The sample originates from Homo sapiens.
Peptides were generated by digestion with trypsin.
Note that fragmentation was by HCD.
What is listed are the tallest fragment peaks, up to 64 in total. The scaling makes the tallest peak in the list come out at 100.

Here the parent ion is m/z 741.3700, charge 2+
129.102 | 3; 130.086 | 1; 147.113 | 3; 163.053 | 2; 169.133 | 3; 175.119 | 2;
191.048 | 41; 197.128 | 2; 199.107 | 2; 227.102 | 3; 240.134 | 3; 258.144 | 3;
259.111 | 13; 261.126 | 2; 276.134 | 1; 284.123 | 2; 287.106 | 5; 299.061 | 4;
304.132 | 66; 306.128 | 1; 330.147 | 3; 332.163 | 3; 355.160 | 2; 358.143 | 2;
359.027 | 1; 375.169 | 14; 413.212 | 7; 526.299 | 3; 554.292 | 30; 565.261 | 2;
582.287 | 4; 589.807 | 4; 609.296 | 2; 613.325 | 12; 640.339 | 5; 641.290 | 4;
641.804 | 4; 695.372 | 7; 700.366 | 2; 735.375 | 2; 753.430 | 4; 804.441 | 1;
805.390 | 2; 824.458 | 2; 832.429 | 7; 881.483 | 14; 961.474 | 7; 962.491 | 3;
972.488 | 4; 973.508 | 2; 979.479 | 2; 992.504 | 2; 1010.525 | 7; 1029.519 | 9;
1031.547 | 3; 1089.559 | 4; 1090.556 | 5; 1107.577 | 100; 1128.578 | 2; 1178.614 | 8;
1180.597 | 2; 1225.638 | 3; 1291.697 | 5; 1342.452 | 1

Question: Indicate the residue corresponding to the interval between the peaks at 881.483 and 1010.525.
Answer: The distance between the peaks is 129.042, which fits the residue mass of glutamate (E), 129.043.

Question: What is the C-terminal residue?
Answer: Lysine, K.

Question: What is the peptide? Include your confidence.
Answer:
- (carb)-M(ox)LAPEGALNIHEK: highly likely

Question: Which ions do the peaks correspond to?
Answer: y(1)-18 129.102, y(1)-17 130.086, y(1) 147.113, a(1) 163.053, b(1) 191.048, int(PE-28) 199.107, int(PE) 227.102, b(2)-64 240.134, y(2)-18 258.144, a(2) 276.134, int(PEG) 284.123, b(2) 304.132, int(APEG) 355.160, b(3) 375.169, y(3) 413.212, y(4) 526.299, y(10)^2 554.292, int(PEGALN) 582.287, y(11)^2 589.807, y(5) 640.339, y(6) 753.430, y(7) 824.458, y(8) 881.483, y(9) 1010.525, y(10)-18 1089.559, y(10)-17 1090.556, y(10) 1107.577, y(11) 1178.614, y(12) 1291.697

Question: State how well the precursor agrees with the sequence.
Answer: Calc. m/z 741.3745, error -6.0 ppm.

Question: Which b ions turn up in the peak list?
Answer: b1, b2 and b3.

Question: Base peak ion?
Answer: m/z: 1107.577 | Ion: y(10) | Description: the last 10 residues (PEGALNIHEK), charge 1+